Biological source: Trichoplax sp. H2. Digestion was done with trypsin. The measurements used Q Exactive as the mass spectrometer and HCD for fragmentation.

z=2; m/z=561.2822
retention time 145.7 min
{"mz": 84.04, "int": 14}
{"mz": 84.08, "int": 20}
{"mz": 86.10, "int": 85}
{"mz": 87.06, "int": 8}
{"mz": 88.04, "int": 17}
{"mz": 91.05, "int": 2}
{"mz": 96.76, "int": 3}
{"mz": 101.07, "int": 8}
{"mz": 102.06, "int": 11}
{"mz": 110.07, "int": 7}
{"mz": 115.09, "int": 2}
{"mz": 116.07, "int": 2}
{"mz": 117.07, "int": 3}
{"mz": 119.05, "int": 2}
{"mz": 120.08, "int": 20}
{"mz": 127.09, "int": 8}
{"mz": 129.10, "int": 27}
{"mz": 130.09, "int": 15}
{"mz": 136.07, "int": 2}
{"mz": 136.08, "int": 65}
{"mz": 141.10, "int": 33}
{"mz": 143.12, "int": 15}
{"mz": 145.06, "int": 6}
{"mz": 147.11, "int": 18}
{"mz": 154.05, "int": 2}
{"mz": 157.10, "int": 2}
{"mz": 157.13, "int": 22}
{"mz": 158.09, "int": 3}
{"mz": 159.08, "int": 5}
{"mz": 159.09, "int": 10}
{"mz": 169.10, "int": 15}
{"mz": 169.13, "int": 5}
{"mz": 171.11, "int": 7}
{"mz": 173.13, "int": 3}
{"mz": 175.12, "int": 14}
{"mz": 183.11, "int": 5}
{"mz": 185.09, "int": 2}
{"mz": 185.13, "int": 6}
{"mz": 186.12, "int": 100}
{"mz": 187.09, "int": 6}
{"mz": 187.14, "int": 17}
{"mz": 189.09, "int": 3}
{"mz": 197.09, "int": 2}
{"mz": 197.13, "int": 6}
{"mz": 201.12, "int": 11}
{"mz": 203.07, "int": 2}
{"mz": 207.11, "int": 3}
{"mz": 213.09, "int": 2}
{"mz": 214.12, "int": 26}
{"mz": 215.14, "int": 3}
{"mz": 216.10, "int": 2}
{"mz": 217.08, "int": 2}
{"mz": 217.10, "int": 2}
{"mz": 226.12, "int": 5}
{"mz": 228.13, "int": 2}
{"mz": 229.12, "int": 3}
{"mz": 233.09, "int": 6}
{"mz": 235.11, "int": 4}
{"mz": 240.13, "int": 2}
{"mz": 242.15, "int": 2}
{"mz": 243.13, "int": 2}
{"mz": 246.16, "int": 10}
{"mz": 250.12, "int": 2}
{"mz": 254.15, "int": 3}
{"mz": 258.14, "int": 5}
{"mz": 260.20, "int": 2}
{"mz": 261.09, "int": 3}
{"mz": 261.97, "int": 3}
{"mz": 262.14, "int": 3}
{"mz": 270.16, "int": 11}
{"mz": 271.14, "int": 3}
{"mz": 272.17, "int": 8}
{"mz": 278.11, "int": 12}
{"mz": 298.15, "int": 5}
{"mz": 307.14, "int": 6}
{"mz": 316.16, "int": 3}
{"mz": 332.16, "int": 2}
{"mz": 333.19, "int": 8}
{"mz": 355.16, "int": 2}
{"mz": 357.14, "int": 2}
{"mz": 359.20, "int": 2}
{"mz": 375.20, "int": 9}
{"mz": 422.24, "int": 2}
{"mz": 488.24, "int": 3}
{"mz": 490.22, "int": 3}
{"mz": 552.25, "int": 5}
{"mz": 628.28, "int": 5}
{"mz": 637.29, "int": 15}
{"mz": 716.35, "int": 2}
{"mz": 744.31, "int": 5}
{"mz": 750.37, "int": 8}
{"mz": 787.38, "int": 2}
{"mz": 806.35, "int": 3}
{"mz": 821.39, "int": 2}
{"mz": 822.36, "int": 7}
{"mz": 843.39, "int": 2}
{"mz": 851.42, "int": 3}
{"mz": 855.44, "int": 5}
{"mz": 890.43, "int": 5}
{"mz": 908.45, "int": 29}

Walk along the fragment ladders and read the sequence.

Taking the precursor at m/z 561.2822 with its charge of 2+, we get a neutral mass of 1120.550 Da.

Here is the y series, read from the C-terminus and starting from water plus a proton (19.018):
y1 175.12: +156.10 = R
y2 246.16: +71.04 = A
y3 375.20: +129.04 = E
y4 490.22: +115.02 = D
y5 637.29: +147.07 = F
y6 750.37: +113.08 = L/I
y7 851.42: +101.05 = T
y8 908.45: +57.03 = G
The whole peptide (MH+) lies 213.11 above the last y ion, matching a gap, perhaps G + R, or N + V

b-ion ladder, read starting at the N-terminus, from a single proton (1.007):
b2 214.12: +213.11 = a gap, perhaps G + R, or N + V
b3 271.14: +57.02 = G

The steps fix [213.11]GTLFDEAR, where a mass stands for residues that they leave open. L = Leu or Ile.

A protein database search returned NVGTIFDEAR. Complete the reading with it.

Gap 213.11 -> NV (213.111)
Whole peptide: calculated 1120.551 Da, measured 1120.550.

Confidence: 99%
What each peak is: [(186.12, "a2"), (86.10, "imm(L/I)"), (908.45, "y8"), (214.12, "b2"), (120.08, "imm(F)"), (88.04, "imm(D)"), (637.29, "y5"), (84.04, "imm(E-H2O)"), (175.12, "y1"), (102.06, "imm(E)"), (246.16, "y2"), (375.20, "y3"), (750.37, "y6"), (87.06, "a1"), (258.14, "int VGT"), (890.43, "y8-H2O"), (158.09, "y1-NH3"), (271.14, "b3"), (490.22, "y4"), (851.42, "y7"), (197.09, "b2-NH3"), (355.16, "b4-NH3"), (240.13, "int VGT-H2O")]